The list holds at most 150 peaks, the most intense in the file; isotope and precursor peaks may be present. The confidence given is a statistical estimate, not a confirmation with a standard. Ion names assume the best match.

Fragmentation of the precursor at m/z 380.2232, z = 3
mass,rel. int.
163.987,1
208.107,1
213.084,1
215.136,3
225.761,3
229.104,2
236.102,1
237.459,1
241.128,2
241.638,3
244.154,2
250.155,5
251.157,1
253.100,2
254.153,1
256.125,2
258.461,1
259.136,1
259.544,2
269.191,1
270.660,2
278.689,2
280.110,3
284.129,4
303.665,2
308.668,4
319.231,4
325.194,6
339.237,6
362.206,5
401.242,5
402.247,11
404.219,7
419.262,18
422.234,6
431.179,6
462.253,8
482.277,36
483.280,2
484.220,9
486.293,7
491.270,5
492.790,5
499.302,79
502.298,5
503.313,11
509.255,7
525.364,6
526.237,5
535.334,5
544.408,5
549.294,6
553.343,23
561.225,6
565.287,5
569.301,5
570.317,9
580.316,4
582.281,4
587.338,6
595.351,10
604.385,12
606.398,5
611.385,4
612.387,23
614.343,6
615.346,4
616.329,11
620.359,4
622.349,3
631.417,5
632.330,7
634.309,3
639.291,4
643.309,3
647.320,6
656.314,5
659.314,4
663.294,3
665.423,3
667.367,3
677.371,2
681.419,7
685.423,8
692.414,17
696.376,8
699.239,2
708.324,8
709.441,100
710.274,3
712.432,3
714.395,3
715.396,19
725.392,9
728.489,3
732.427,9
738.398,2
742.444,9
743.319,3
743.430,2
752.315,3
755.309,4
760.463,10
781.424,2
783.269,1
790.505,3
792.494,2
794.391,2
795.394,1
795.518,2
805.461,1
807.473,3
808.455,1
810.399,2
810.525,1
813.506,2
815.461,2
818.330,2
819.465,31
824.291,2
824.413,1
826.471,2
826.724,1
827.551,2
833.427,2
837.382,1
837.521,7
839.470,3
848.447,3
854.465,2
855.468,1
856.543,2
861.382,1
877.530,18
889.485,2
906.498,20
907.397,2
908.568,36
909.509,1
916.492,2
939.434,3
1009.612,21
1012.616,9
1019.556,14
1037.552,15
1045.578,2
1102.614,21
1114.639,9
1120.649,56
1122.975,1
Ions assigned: 402.247 is y3; 499.302 is y4; 250.155 is y4²⁺; 612.387 is y5; 709.441 is y6; 837.521 is y7; 419.262 is y7²⁺; 908.568 is y8; 1009.612 is y9; 808.455 is b8; 482.277 is y4-NH3; 241.638 is y4-NH3²⁺; 595.351 is y5-NH3; 692.414 is y6-NH3; 213.084 is b2-H2O; 509.255 is b5-H2O; 622.349 is b6-H2O; 325.194 is internal-PAR; 339.237 is internal-KPI; 535.334 is internal-PIPAR; 483.280 is y4-NH3 isotope
Call: ETAKPIPARR, 0.99
PTMs: none; Elemental formula: C49H87N17O14; Theoretical neutral mass: 1137.6618 Da; Error: -12.3 ppm; Share of listed intensity explained: 37%; Backbone bonds with an ion: 8 of 9; Neutral mass: 1137.648 Da; Order not fixed by the main ion series: none

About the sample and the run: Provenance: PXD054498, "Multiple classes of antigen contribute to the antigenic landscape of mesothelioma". Species: Homo sapiens. Sample details: material: pleural effusion cells; clinical group: epithelioid malignant pleural mesothelioma; extract: HLA class I peptides (W6/32 immunoprecipitation). Digestion protocol: none (no protease). MS instrument: Bruker Daltonics timsTOF series.